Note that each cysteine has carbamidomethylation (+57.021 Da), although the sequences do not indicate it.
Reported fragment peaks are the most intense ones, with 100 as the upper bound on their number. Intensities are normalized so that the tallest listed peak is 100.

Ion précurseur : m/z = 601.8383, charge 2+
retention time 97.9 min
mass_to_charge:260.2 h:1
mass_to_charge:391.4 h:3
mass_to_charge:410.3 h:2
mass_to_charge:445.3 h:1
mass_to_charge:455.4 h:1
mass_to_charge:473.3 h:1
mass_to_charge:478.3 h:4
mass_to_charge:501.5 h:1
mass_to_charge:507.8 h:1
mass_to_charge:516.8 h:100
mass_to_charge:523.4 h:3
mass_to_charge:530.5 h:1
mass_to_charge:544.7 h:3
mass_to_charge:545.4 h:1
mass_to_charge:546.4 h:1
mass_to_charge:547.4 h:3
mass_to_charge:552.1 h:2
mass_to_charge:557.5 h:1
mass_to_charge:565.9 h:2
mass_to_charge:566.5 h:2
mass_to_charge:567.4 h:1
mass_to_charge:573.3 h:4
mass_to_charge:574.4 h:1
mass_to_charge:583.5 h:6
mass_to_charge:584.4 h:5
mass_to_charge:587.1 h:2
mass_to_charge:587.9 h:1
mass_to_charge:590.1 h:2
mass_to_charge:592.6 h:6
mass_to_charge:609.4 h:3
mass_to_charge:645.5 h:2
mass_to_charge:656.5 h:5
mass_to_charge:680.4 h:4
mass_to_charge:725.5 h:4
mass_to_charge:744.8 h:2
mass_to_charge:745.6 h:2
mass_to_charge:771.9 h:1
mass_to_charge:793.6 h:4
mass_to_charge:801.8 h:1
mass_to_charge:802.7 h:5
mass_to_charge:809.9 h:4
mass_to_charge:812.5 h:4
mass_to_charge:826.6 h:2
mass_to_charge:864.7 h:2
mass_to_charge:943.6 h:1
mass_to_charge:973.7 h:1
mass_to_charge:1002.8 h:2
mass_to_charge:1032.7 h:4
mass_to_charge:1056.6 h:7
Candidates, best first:
#1 GIPAALAMSMIK | 99%
Mods: none
Molecular formula: C53H95N13O14S2
Monoisotopic mass: 1201.6563 Da
Precursor error: +4.8 ppm
Matched intensity: 65%
Bond coverage: 8 of 11
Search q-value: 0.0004
Measured neutral mass: 1201.662 Da
Residues the ladder does not order: P3-A5, M10-I11
Ion assignments: {"y3": 391.4, "y4": 478.3, "y10++": 516.8, "b6": 523.4, "y11++": 573.3, "y5": 609.4, "y6": 680.4, "b8": 725.5, "y7": 793.6, "b9": 812.5, "y10": 1032.7, "b11": 1056.6}

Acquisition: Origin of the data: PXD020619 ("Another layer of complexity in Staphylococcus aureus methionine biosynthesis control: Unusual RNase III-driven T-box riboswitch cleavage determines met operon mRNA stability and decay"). Sample organism: Staphylococcus aureus subsp. aureus str. Newman. Recorded for this sample: strain: Newman; material: cells; medium: chemically defined medium without methionine; treatment: methionine addition after methionine deprivation; dose: 10 mM methionine; time: 240 min after methionine addition; method: Orbitrap Elite, label-free. The peptides result from digestion with trypsin. The method of fragmentation was CID. Fragment masses are of low resolution, good to about 0.5 m/z.